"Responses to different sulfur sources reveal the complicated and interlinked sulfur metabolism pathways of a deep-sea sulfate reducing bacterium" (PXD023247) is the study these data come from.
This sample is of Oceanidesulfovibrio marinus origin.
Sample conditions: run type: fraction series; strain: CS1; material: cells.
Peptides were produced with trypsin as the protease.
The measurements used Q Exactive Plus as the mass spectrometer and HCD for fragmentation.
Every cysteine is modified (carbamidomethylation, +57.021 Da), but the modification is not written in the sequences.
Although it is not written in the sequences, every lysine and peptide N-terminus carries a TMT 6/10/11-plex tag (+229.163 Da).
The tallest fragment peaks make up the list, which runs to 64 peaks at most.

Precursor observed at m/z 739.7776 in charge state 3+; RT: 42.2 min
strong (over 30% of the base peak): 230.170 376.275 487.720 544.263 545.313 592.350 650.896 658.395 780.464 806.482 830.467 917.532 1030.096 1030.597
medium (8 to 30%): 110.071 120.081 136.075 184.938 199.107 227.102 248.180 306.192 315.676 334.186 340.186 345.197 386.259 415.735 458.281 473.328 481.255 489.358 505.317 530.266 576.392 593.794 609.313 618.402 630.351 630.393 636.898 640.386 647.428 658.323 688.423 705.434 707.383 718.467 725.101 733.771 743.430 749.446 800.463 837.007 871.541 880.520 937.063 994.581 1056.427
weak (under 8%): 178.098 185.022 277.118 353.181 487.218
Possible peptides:
  DLSIPSTKPAMLEK: firm, 99%
PTMs: only the fixed ones; Calculated mass: 2216.3059 Da; Error: +2.3 ppm; Intensity explained: 42%; Backbone bonds with an ion: 10 of 13; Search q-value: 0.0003
Assignments:
- 230.17: cleaved tag
- 345.20: b1
- 376.28: y1
- 458.28: b2
- 505.32: y2
- 545.31: b3
- 618.40: y3
- 640.39: b4-H2O
- 650.90: b8^2+
- 658.40: b4
- 688.42: y8^2+
- 733.77: prec-H2O^3+
- 749.45: y4
- 780.46: y10^2+
- 800.46: b11^2+
- 837.01: y11^2+
- 880.52: y12^2+
- 917.53: y6
- 937.06: y13^2+
Looks chimeric with: GVPM[Oxidation]ISPTATNVTISEK [z=3] - b2 386.26, y3 592.35, b4 630.35, y4 705.43, b5 743.43, y5 806.48, b6 830.47